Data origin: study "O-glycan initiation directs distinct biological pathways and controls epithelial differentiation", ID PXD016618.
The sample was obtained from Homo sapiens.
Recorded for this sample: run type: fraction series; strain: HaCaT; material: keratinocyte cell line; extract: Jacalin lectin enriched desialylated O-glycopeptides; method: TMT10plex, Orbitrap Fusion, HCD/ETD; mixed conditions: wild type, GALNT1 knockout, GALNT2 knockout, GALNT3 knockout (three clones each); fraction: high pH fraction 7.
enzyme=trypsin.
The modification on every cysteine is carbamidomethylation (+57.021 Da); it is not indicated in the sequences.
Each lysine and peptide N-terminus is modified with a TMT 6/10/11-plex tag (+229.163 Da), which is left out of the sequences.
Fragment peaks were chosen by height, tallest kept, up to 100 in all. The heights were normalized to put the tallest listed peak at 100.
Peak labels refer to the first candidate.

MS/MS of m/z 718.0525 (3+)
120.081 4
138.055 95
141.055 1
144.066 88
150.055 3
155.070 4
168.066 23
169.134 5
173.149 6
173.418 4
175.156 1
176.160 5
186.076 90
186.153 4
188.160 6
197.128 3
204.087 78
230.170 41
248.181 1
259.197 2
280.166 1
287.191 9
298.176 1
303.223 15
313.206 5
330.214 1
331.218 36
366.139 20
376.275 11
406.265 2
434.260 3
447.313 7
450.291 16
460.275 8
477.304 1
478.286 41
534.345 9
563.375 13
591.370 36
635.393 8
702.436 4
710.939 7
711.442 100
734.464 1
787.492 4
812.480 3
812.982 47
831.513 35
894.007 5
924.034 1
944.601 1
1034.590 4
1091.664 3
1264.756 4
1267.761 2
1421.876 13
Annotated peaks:
y1 +K	376.275
y2 +A	447.313
y3 +S	534.345
y4 +T	635.393
y5 +V	734.464
y6 +P	831.513
y7 +I	944.601
y8 +F	1091.664
b1 +T	331.218
b2 +F	478.286
b3 +I	591.370
b5 +PV	787.492
b2-H2O	460.275
a1	303.223
a2	450.291
a3	563.375
HexNAc fragment oxonium	138.055
HexNAc fragment oxonium	144.066
HexNAc-2H2O oxonium	168.066
HexNAc-H2O oxonium	186.076
HexNAc oxonium	204.087
HexHexNAc oxonium	366.139
Y0++	711.442
Y1++	812.982
Y0	1421.876
PV-CO internal	169.134
PV internal	197.128
PVT-H2O internal	280.166
PVT internal	298.176
Imm-F	120.081
intact tag	230.170
Candidate sequences:
1. TFIPVTSAK with O-linked sugar of composition HexNAc2Hex2 (+730.264 Da) (unlocalised): 90%
Observed mass: 2151.136 Da